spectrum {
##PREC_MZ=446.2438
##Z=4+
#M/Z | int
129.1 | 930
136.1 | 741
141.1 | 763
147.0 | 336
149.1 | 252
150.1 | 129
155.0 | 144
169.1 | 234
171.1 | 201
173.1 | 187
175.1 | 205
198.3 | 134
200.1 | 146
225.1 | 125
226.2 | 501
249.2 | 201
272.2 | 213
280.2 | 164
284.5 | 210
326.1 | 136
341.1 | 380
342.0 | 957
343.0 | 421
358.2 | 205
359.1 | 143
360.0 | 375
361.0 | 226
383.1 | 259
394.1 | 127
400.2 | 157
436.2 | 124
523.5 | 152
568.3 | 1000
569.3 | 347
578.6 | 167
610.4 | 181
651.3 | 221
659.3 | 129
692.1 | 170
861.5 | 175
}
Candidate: APPAKPKS[Phospho]PLM[Oxidation]PAKPR, probability 99%
Modifications: phosphorylation on S8 and oxidation on M11; Chemical formula: C77H133N22O22PS; Theoretical neutral mass: 1780.9423 Da; Error: +2.1 ppm; Order not fixed by the main ion series: A1-P2, P3-K5, P6-L10, P12-A13
What each peak is:
- 568.3: y5
- 141.1: a2
- 569.3: y5 13C
- 169.1: b2
- 272.2: y2
- 358.2: y6²⁺
- 175.1: y1
- 692.1: b13²⁺
- 400.2: y3
- 659.3: y11²⁺

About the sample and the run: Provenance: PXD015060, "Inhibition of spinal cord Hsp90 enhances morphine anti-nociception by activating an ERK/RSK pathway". Derived from Mus musculus. Recorded for this sample: material: spinal cord lysate; extract: SDS-PAGE gel slice, in-gel trypsin digest. Note that the instrument was Orbitrap Fusion Lumos. Fragment masses are of low resolution, good to about 0.5 m/z.